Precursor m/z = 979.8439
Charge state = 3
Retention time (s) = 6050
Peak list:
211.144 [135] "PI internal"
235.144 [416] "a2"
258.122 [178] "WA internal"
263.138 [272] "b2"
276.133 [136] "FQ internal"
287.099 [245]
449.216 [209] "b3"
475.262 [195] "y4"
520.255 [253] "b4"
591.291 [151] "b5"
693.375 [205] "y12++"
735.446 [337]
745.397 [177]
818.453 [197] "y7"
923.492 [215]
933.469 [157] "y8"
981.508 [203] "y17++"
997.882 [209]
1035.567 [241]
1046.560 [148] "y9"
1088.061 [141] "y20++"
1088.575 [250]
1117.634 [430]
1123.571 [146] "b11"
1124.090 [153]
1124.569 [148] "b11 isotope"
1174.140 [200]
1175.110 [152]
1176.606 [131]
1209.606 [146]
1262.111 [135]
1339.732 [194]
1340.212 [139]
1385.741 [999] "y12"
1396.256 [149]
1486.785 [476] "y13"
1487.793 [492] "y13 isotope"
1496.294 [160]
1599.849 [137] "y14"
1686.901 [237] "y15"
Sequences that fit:
* YVWAATAGGVFQSITPIEIDMIVGKDR (firm)
Modified residues: none
Chemical formula: C134H209N33O39S
Residues the ladder does not order: Y1-V2, T6-A7, G8-V10, P16-E18, M21-V23, G24-R27

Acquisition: The material is from Homo sapiens. Recorded for this sample: strain: HEK293; material: cell lysate; extract: GFP-Trap affinity pull-down. Digestion enzyme: trypsin. MS/MS on Q Exactive HF-X, fragmentation by HCD.